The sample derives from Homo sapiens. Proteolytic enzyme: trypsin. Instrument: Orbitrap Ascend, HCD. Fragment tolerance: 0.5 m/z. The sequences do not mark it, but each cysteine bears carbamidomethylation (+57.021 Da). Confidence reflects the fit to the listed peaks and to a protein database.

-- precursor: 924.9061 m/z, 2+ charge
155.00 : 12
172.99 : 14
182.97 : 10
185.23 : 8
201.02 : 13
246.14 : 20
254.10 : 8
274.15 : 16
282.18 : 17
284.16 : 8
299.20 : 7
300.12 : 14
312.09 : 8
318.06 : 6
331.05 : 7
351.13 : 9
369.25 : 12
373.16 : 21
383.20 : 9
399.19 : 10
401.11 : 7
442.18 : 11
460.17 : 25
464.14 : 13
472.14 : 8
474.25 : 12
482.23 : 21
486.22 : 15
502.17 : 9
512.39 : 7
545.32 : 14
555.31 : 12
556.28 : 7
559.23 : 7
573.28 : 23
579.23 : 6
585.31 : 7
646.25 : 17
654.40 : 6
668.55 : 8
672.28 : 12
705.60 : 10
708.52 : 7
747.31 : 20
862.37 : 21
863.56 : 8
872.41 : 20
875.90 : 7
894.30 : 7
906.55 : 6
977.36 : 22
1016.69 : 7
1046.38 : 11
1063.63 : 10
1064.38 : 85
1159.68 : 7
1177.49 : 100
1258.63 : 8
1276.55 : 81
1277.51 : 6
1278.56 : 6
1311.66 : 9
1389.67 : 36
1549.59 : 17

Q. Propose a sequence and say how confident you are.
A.
* EAVCIVLSDDTCSDEK[Label:13C(6)15N(2)], probability 0.99

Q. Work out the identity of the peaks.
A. y_1 155.00, y_2 284.16, y_3 399.19, y_4 486.22, y_5 646.25, y_6 747.31, y_7 862.37, y_8 977.36, y_9 1064.38, y_10 1177.49, y_11 1276.55, y_12 1389.67, y_13 1549.59, b_2 201.02, b_3 300.12, b_4 460.17, b_5 573.28, b_6 672.28, b_8 872.41, y_9-H2O 1046.38, y_11-H2O 1258.63, b_2-H2O 182.97, b_3-H2O 282.18, b_4-H2O 442.18, b_5-H2O 555.31, b_6-H2O 654.40, a_2 172.99, a_5 545.32, y_7 iso1 863.56, y_11 iso1 1277.51

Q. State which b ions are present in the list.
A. b2, b3, b4, b5, b6 and b8.